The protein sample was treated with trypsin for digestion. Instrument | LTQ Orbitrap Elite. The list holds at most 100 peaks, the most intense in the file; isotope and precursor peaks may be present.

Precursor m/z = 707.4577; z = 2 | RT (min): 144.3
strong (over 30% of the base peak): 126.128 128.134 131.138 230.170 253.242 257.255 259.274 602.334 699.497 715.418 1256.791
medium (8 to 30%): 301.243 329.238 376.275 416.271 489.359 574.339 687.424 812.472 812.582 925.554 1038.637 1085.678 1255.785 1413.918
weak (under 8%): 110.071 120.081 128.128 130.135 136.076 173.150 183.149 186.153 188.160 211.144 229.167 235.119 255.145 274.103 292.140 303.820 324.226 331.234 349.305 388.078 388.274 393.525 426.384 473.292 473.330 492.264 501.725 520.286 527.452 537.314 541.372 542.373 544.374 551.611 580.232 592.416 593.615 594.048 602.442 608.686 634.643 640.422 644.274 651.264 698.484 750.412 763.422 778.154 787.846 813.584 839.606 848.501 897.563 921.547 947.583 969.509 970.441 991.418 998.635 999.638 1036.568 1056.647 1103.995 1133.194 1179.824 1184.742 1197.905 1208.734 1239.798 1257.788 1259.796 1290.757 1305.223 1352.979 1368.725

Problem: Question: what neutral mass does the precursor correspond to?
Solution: Using (m/z − 1.00728) × 2, the mass is 1412.901 Da.

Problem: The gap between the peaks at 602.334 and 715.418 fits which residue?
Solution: The spacing comes out at 113.084. That corresponds to leucine or isoleucine (L/I), residue mass 113.084.

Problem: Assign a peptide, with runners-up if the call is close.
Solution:
1. (tmt)-VSGELPLLK(tmt), probability 99%

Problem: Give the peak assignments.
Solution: 131.138 is tag reporter | 699.497 is y4 | 230.170 is cleaved tag | 602.334 is b4 | 128.134 is tag reporter | 715.418 is b5 | 126.128 is tag reporter | 376.275 is y1 | 489.359 is y2 | 301.243 is a1 | 574.339 is a4 | 329.238 is b1 | 1085.678 is y8 | 925.554 is b7 | 687.424 is a5 | 812.472 is b6 | 1038.637 is b8 | 812.582 is y5 | 416.271 is b2 | 897.563 is a7 | 998.635 is y7 | 473.292 is b3 | 128.128 is tag reporter | 130.135 is tag reporter | 274.103 is internal-SGE | 602.442 is y3 | 999.638 is y7 13C | 388.274 is a2 | 324.226 is internal-LPL | 813.584 is y5 13C